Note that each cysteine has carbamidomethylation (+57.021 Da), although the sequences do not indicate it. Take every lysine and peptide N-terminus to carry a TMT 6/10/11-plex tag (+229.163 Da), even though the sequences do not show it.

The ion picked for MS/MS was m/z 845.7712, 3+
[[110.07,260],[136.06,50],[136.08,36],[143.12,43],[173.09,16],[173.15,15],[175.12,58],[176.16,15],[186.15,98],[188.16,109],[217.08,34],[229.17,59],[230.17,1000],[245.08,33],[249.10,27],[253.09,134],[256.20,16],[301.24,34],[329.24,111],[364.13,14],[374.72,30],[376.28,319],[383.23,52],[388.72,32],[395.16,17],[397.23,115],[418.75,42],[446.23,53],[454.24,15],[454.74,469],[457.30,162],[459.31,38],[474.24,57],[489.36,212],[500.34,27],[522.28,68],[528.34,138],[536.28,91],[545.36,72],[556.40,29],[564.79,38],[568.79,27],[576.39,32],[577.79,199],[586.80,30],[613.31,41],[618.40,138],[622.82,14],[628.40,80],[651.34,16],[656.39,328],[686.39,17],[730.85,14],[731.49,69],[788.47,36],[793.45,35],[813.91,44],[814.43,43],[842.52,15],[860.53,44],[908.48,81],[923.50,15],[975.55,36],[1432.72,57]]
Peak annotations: [(376.28, "y(1) +K"), (489.36, "y(2) +L"), (618.40, "y(3) +Q(+0.98)"), (731.49, "y(4) +L"), (860.53, "y(5) +E"), (975.55, "y(6) +D"), (329.24, "b(1) +V"), (457.30, "b(2) +Q"), (528.34, "b(3) +A"), (656.39, "b(4) +Q"), (793.45, "b(5) +H"), (397.23, "b(5)(2+)"), (908.48, "b(6) +D"), (454.74, "b(6)(2+)"), (536.28, "b(7)(2+) +Y"), (586.80, "b(8)(2+) +T"), (842.52, "y(5)-18"), (388.72, "b(5)-17(2+)"), (446.23, "b(6)-17(2+)"), (577.79, "b(8)-18(2+)"), (613.31, "b(9)-18(2+)"), (301.24, "a(1)"), (500.34, "a(3)"), (628.40, "a(4)"), (173.09, "TA internal"), (217.08, "TD internal"), (245.08, "DE internal"), (253.09, "HD internal"), (110.07, "imm. H"), (136.08, "imm. Y"), (230.17, "whole tag")]
Matches:
1. VQAQHDYTATDTDELQ(+0.98)LK (near certain, 99%)
Mods: deamidation on Q16 | Calculated monoisotopic mass: 2534.2906 Da | Mass error: +0.5 ppm | Explained intensity: 77% | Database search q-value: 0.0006 | Protein match: Myc box-dependent-interacting protein 1 (Bin1, O08539) | Taxon: Mus musculus

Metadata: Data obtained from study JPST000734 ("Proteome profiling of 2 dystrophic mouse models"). The sample material stems from Mus musculus. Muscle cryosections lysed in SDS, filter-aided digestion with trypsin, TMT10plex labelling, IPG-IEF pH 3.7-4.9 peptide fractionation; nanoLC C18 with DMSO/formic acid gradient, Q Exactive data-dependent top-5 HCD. Recorded for this sample: strain: C57BL/6 background; material: tibialis anterior muscle; health: mixed: healthy and Duchenne muscular dystrophy models; time: 80 weeks of age; multiplexed genotypes: wild type, mdx, mdx52 (3 mice each); fraction: IEF fraction 26. Protein cleavage by trypsin. The fragmentation method was HCD, and the measurements were made on Q Exactive.